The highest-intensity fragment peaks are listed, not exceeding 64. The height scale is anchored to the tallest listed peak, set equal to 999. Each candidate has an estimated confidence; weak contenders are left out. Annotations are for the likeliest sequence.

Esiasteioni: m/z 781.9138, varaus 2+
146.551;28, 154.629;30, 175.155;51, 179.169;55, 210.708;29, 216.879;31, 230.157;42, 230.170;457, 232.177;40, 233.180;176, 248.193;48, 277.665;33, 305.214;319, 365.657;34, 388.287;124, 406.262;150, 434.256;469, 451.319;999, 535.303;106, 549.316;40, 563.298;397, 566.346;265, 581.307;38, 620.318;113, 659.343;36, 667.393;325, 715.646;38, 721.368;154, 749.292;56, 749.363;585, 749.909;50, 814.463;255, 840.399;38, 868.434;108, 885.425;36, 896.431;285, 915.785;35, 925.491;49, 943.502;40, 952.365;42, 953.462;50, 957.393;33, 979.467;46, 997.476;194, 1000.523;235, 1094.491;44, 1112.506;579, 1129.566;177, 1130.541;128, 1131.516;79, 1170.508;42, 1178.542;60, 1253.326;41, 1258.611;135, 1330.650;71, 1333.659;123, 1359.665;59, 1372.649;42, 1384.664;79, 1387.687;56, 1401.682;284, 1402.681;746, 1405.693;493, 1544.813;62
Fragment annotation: 451.319 -> y1, 749.363 -> b4, 1112.506 -> b7, 434.256 -> b1, 563.298 -> b2, 667.393 -> y3, 305.214 -> tag ion, 896.431 -> b5, 566.346 -> y2, 814.463 -> y4, 1000.523 -> y6, 997.476 -> b6, 1129.566 -> y7, 721.368 -> a4, 406.262 -> a1, 620.318 -> b3, 868.434 -> a5, 535.303 -> a2, 925.491 -> y5-H2O, 979.467 -> b6-H2O, 1094.491 -> b7-H2O, 943.502 -> y5, 549.316 -> y2-NH3
Best match: [+304.2071]-EEGEFTDK[+304.2071]
Confidence in the match: firm, 99%
Modified residues: a TMTpro tag on the N-terminus and a TMTpro tag on K8 | Chemical formula: C56[13C]14H109N11[15N]4O24 | Intensity explained: 59% | Bond coverage: 7 of 7 | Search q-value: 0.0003 | Source protein: Titin (Ttn, A2ASS6) | Neutral mass: 1561.813 Da | Order not fixed by the main ion series: none

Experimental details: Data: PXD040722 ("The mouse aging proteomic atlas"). The material is from Mus musculus. Conditions of this sample: strain: C57BL/6J; genotype: wild type; mixed in run: ages 6, 15, 24 and 30 months. Digestion enzyme: trypsin. Acquired on Orbitrap Fusion Lumos.